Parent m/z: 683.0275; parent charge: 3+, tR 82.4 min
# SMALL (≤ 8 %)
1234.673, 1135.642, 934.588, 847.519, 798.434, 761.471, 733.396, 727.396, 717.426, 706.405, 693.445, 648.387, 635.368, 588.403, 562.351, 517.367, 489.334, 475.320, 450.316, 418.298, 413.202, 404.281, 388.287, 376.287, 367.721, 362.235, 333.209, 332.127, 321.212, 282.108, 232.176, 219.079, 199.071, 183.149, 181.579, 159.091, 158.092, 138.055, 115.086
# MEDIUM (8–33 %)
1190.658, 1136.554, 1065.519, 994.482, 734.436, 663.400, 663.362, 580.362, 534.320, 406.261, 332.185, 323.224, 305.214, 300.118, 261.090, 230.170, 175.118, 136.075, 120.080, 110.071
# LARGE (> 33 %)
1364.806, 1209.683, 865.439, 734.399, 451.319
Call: (+304.21)-TQEAMEAALAM(+15.99)EK(+304.21)
ID confidence: 99%
Modified residues: a TMTpro tag on the N-terminus, oxidation on M11 and a TMTpro tag on K13 | Chemical formula: C74[13C]14H149N17[15N]4O29S2 | Precursor error: -0.8 ppm | Explained intensity: 53% | Backbone bonds with an ion: 12 of 12 | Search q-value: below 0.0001 | Neutral mass: 2046.061 Da | Order taken from the database: none
Ion assignments:
| m/z | ion |
|---|---|
| 451.319 | y1 |
| 580.362 | y2 |
| 727.396 | y3 |
| 798.434 | y4 |
| 406.261 | b1 |
| 534.320 | b2 |
| 663.362 | b3 |
| 734.399 | b4 |
| 865.439 | b5 |
| 994.482 | b6 |
| 1065.519 | b7 |
| 1136.554 | b8 |
| 562.351 | y2-H2O |
| 663.400 | y3-CH4SO |
| 734.436 | y4-CH4SO |
| 847.519 | y5-CH4SO |
| 635.368 | a3 |
| 706.405 | a4 |
| 219.079 | int. AM(+15.99) |
| 261.090 | int. ME |
| 332.127 | int. EAM |
| 305.214 | whole tag |

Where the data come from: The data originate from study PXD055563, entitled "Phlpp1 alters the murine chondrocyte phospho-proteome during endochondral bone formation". The sample was obtained from Mus musculus. The sample: material: chondrocytes; extract: total protein (unenriched); fraction: 09. Enzyme: trypsin. Tandem mass spectra were obtained on Orbitrap Fusion Lumos.